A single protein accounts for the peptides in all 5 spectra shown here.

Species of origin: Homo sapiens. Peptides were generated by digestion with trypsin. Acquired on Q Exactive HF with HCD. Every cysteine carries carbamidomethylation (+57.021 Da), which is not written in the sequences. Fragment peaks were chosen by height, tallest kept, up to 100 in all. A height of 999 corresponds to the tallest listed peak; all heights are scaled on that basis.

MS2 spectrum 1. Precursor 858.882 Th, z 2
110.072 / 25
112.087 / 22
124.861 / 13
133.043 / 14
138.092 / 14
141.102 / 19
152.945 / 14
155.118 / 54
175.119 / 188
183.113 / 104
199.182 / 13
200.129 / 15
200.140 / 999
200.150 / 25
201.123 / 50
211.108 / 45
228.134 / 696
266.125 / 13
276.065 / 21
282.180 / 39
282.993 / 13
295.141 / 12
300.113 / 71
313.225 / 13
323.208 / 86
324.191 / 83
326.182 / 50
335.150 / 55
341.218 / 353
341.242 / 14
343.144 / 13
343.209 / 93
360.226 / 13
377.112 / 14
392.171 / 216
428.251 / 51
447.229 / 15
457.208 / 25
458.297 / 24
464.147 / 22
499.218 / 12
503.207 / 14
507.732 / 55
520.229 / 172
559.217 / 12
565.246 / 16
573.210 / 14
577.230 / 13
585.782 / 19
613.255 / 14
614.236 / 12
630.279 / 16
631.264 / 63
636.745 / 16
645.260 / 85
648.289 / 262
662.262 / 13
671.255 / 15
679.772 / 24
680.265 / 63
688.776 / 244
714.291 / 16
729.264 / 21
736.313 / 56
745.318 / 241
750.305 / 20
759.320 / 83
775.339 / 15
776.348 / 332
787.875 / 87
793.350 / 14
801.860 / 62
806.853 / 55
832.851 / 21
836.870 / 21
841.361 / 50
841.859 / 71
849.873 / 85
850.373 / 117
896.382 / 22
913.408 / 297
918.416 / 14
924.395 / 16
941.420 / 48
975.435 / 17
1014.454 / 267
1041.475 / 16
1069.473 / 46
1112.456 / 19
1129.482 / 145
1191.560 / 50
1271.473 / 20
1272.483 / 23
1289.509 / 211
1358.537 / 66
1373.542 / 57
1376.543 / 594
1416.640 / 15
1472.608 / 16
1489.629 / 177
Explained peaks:
175.119: y1 +R
335.150: y2 +C
392.171: y3 +G
520.229: y4 +Q
648.289: y5 +Q
776.348: y6 +Q
913.408: y7 +H
457.208: y7 2+
1014.454: y8 +T
507.732: y8 2+
1129.482: y9 +D
565.246: y9 2+
1289.509: y10 +C
645.260: y10 2+
1376.543: y11 +S
688.776: y11 2+
1489.629: y12 +L
745.318: y12 2+
801.860: y13 2+ +L
228.134: b2 +NL
341.218: b3 +L
428.251: b4 +S
941.420: b8
1069.473: b9 +Q
503.207: y4-NH3
631.264: y5-NH3
759.320: y6-NH3
896.382: y7-NH3
499.218: y8-NH3 2+
1112.456: y9-NH3
1272.483: y10-NH3
636.745: y10-NH3 2+
1358.537: y11-H2O
679.772: y11-H2O 2+
680.265: y11-NH3 2+
1472.608: y12-NH3
736.313: y12-H2O 2+
793.350: y13-NH3 2+
211.108: b2-NH3
323.208: b3-H2O
324.191: b3-NH3
924.395: b8-NH3
200.140: a2
313.225: a3
1041.475: a9
849.873: precursor-H2O 2+
850.373: precursor-NH3 2+
183.113: int LS-H2O
201.123: int LS
266.125: int HQ
276.065: int CD
377.112: int CDT
464.147: int SCDT
110.072: H immonium
112.087: R-NH3 immonium
133.043: C(cam) immonium
Assignment: NLLSCDTHQQQGCR (confidence 99%)

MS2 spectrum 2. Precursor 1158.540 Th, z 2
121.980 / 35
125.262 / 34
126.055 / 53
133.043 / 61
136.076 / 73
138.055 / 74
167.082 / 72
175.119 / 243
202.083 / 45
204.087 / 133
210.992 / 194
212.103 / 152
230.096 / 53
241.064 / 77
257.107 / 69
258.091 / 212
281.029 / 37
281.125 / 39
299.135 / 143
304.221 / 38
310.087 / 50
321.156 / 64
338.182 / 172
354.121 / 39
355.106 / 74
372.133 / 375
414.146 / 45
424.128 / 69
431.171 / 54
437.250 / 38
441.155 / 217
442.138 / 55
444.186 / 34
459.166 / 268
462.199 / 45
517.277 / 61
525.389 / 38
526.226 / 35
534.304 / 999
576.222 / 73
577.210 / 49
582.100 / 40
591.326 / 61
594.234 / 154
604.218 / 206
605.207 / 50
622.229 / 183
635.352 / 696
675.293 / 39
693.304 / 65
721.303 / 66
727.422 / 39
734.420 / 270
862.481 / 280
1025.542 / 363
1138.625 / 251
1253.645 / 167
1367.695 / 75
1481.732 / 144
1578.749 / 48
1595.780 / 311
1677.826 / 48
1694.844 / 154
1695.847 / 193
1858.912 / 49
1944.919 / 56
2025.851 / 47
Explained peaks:
175.119: y1 +R
338.182: y2 +Y
437.250: y3 +V
534.304: y4 +P
635.352: y5 +T
734.420: y6 +V
862.481: y7 +Q
1025.542: y8 +Y
1138.625: y9 +I
1253.645: y10 +D
1367.695: y11 +N
1481.732: y12 +N
1595.780: y13 +N
1694.844: y14 +V
258.091: b2 +CP
372.133: b3 +N
459.166: b4 +S
622.229: b5 +Y
721.303: b6 +V
321.156: y2-NH3
517.277: y4-NH3
1578.749: y13-NH3
1677.826: y14-NH3
354.121: b3-H2O
355.106: b3-NH3
441.155: b4-H2O
442.138: b4-NH3
604.218: b5-H2O
605.207: b5-NH3
133.043: a1
230.096: a2
431.171: a4
594.234: a5
693.304: a6
202.083: int NS
212.103: int PN
281.125: int PNS-H2O
299.135: int PNS
462.199: int PNSY
136.076: Y immonium
1695.847: y14 iso1
Assignment: CPNSYVNNNDIYQVTPVYR (confidence 99%)

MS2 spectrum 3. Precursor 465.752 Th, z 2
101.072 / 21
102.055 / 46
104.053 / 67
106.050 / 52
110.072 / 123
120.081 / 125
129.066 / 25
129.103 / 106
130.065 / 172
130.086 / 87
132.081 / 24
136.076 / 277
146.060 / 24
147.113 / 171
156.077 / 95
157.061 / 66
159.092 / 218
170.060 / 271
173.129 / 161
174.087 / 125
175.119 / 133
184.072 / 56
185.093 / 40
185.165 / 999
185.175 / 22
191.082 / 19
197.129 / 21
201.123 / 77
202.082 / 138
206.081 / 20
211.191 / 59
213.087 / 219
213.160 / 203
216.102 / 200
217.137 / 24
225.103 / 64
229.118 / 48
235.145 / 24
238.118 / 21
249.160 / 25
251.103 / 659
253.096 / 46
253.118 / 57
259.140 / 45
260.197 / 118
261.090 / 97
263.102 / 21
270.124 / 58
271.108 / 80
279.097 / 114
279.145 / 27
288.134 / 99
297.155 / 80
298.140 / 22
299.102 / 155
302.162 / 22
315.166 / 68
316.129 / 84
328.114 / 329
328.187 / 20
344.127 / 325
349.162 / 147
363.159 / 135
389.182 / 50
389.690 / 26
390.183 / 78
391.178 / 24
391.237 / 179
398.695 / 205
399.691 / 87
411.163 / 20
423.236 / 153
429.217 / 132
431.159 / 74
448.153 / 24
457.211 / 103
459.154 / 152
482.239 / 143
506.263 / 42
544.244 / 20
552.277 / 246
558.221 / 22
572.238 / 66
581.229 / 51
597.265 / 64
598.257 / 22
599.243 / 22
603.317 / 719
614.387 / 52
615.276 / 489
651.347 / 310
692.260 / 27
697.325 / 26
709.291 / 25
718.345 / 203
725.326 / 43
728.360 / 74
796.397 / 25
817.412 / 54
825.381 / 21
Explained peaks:
147.113: y1 +K
260.197: y2 +I
391.237: y3 +M
506.263: y4 +D
603.317: y5 +P
302.162: y5 2+
718.345: y6 +D
817.412: y7 +V
213.160: b2 +LV
328.187: b3 +D
129.103: y1-H2O
130.086: y1-NH3
185.165: a2
328.114: int DPD
344.127: int PDM
457.211: int PDMI
459.154: int DPDM
104.053: M immonium
Assignment: LVDPDMIK (confidence 99%)

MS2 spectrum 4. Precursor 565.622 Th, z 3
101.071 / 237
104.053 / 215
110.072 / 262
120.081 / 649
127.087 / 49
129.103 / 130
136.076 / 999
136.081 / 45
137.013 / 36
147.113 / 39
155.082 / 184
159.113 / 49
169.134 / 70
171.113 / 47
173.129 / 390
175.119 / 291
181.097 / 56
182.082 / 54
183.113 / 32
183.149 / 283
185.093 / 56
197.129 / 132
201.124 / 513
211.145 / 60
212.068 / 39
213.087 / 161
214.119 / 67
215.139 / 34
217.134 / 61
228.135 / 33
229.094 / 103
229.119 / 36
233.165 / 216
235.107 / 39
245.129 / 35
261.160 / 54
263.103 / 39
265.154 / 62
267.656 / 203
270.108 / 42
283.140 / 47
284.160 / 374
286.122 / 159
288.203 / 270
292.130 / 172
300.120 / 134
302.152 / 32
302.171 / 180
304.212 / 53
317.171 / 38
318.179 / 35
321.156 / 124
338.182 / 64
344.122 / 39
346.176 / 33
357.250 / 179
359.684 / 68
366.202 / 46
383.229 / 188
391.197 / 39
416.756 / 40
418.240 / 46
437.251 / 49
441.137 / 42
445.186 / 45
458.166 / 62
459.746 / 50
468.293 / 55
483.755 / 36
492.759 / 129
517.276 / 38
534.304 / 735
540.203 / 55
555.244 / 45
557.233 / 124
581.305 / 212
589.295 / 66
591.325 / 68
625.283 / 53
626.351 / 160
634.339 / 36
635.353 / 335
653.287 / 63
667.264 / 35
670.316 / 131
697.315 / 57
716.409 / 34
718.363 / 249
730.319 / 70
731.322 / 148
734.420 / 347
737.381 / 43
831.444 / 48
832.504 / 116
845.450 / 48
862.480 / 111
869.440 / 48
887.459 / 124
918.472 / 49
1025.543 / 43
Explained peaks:
175.119: y1 +R
338.182: y2 +Y
437.251: y3 +V
534.304: y4 +P
267.656: y4 2+
635.353: y5 +T
318.179: y5 2+
734.420: y6 +V
862.480: y7 +Q
1025.543: y8 +Y
214.119: b2 +VN
557.233: b5 +NND
670.316: b6 +I
321.156: y2-NH3
517.276: y4-NH3
716.409: y6-H2O
845.450: y7-NH3
540.203: b5-NH3
653.287: b6-NH3
344.122: int NND
391.197: int YQV
458.166: int NNND
101.071: Q immonium
136.076: Y immonium
Assignment: VNNNDIYQVTPVYR (confidence 99%)

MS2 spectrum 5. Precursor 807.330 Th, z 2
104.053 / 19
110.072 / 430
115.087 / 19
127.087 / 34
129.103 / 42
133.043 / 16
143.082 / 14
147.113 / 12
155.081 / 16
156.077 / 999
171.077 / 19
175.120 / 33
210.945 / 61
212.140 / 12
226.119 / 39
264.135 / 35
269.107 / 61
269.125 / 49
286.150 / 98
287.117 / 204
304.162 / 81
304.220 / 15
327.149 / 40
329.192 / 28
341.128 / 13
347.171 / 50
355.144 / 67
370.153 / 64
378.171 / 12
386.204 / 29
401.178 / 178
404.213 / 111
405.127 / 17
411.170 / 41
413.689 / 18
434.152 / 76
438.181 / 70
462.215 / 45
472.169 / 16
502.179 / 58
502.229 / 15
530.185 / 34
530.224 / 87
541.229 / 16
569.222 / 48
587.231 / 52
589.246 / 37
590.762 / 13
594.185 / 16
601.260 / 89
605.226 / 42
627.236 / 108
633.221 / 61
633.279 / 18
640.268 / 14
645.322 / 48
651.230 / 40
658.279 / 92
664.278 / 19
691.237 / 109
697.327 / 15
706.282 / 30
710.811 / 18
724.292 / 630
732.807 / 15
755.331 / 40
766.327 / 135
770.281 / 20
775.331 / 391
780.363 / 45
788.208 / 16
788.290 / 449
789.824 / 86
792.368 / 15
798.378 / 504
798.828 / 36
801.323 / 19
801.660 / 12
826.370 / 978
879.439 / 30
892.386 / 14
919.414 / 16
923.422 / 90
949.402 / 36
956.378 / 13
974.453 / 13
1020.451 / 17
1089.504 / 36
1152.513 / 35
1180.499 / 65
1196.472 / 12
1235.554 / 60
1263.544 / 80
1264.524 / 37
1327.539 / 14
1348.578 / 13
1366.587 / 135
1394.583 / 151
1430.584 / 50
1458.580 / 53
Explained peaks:
156.077: y1 +H
287.117: y2 +M
434.152: y3 +M(+15.99)
594.185: y4 +C
691.237: y5 +P
788.290: y6 +P
956.378: y8 +PA
286.150: b2 +ER
401.178: b3 +D
530.224: b4 +E
601.260: b5 +A
658.279: b6 +G
755.331: b7 +P
378.171: b7 2+
826.370: b8 +A
413.689: b8 2+
923.422: b9 +P
462.215: b9 2+
1180.499: b11 +PC
590.762: b11 2+
1327.539: b12 +M(+15.99)
664.278: b12 2+
1458.580: b13 +M
269.107: y2-H2O
370.153: y3-CH4SO
530.185: y4-CH4SO
627.236: y5-CH4SO
724.292: y6-CH4SO
892.386: y8-CH4SO
949.402: y9-CH4SO
269.125: b2-NH3
640.268: b6-H2O
502.229: b10-NH3 2+
1263.544: b12-CH4SO
1394.583: b13-CH4SO
798.378: a8
1152.513: a11
1430.584: a13
775.331: precursor-CH4SO 2+
127.087: int GP-CO
155.081: int GP
226.119: int AGP
355.144: int PPC
405.127: int PCM(+15.99)
502.179: int PPCM(+15.99)
633.221: int PPCM(+15.99)M
104.053: M immonium
110.072: H immonium
133.043: C(cam) immonium
Assignment: ERDEAGPAPPCM(+15.99)MH (confidence 98%)

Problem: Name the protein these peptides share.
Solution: Tubulointerstitial nephritis antigen-like (TINAGL1, Q9GZM7).

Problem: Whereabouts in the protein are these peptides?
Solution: LVDPDMIK (141-148), NLLSCDTHQQQGCR (258-271), ERDEAGPAPPCMMH (299-312), CPNSYVNNNDIYQVTPVYR (327-345), VNNNDIYQVTPVYR (332-345).

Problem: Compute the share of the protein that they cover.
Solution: 12% (55 of 467 residues).